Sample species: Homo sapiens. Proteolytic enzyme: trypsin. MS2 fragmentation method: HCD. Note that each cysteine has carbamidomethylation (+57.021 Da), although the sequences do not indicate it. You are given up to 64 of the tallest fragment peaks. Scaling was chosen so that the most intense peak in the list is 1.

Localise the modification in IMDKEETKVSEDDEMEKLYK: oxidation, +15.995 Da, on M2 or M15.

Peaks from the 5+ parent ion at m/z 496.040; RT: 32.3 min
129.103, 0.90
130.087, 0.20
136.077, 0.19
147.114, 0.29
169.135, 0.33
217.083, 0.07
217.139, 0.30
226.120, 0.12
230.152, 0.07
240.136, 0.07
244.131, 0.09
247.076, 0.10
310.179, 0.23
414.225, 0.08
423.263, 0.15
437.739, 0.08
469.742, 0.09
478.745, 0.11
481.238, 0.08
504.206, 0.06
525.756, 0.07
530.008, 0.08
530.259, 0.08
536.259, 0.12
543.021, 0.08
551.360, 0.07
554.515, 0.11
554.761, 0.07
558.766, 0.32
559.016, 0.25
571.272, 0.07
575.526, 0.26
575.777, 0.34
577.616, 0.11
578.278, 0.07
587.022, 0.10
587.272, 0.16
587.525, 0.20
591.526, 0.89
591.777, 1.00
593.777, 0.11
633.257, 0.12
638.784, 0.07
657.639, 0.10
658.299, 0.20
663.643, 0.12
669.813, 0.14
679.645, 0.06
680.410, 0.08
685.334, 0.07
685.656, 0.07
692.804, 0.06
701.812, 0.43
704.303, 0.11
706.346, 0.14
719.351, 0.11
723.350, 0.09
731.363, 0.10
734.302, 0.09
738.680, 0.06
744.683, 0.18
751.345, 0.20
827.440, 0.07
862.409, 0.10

Ion(s) y11++ at 701.812, y18+++ at 744.683 and y12++ at 751.345: match for M15, no match for M2. The position is M15, as in IMDKEETKVSEDDEM[+15.9949]EKLYK.

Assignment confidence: near certain, 99%
Assignments:
- 129.103: y1-H2O
- 701.812: y11++
- 217.139: a2
- 147.114: y1
- 310.179: y2
- 130.087: y1-NH3
- 658.299: y10++
- 751.345: y12++
- 136.077: Imm-Y
- 744.683: y18+++
- 423.263: y3
- 706.346: y17+++
- 669.813: y11-CH4SO++
- 663.643: y16+++
- 536.259: y8++
- 577.616: y14+++
- 478.745: y7++
- 719.351: y12-CH4SO++
- 593.777: y9++
- 469.742: y7-H2O++
- 680.410: y5
- 414.225: y6++
- 551.360: y4
- 827.440: y6
- 692.804: y11-H2O++